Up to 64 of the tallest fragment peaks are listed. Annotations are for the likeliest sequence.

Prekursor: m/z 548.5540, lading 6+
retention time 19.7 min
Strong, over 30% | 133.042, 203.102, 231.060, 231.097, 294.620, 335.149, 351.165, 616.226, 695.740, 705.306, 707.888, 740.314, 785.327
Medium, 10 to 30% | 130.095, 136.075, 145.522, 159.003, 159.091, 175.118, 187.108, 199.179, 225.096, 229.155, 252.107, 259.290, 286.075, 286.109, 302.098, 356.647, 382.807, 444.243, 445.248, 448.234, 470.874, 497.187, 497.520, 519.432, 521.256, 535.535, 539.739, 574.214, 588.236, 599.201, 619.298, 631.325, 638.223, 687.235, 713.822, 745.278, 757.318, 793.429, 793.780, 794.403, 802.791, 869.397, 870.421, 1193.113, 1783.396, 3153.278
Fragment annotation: y1 +R at 175.118 | y2 +C[Carbamidomethyl] at 335.149 | y3 +L at 448.234 | y5 +GN at 619.298 | y11++ at 638.223 | y12++ +D at 695.740 | y13++ +V at 745.278 | y14++ +D at 802.791 | b5 at 616.226 | b12++ at 705.306 | b13++ +C[Carbamidomethyl] at 785.327 | y12-NH3++ at 687.235 | y14-H2O++ at 793.780 | b5-NH3 at 599.201 | b6-NH3++ at 356.647 | a1 at 133.042 | a5 at 588.236
Likeliest peptide: C[Carbamidomethyl]NHGFILSHNNDC[Carbamidomethyl]IDVDEC[Carbamidomethyl]ASGNGNLC[Carbamidomethyl]R plus a calcium ion in place of two protons (+37.947 Da), site not determined (0.40) or another sequence or form (0.60)

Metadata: Species of origin: Homo sapiens. Experimental condition: strain: HEK293T; material: recombinant protein purified from conditioned medium; genotype: POGLUT2 and POGLUT3 double knockout; protein: FBN1 C-terminal fragment. Peptides were generated by digestion with trypsin. Spectra were acquired by HCD fragmentation; the instrument was Q Exactive.